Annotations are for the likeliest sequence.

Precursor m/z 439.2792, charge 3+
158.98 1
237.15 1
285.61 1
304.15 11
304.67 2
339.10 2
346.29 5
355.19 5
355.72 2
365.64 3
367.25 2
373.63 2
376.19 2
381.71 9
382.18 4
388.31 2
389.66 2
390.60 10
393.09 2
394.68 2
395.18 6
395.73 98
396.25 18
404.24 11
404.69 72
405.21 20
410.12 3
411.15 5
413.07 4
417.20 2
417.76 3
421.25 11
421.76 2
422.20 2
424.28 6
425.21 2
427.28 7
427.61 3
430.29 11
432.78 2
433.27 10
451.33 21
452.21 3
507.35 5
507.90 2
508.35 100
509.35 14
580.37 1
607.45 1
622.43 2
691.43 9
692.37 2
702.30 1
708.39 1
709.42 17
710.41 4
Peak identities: 451.33 [y1 +K(+304.21)], 508.35 [y2 +G], 304.15 [y3++ +V], 709.42 [b4], 355.19 [b4++], 404.69 [b5++ +V], 691.43 [b4-H2O], 346.29 [b4-H2O++], 395.73 [b5-H2O++], 509.35 [y2 M+1], 692.37 [b4-H2O M+1], 710.41 [b4 M+1]
Call: (+304.21)-FIGSVGK(+304.21)
Conf.: 0.98
Close rivals: nothing close
Mods: a TMTpro tag on the N-terminus and a TMTpro tag on K7
Theoretical neutral mass: 1314.8157 Da
Share of listed intensity explained: 65%
Bond coverage: 3 of 6
Protein match: Radical SAM domain protein (KY5_6968c, A0A291QKE9)
Protein positions: 190-196
Organism: Streptomyces formicae
Precursor neutral mass: 1314.816 Da

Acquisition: Organism: Streptomyces formicae. Conditions of this sample: material: whole-cell biomass; medium: SFM agar; time: 5 days growth. Digestion protease: trypsin. Measured on Orbitrap Eclipse (CID). Fragment m/z values are accurate only to about 0.5.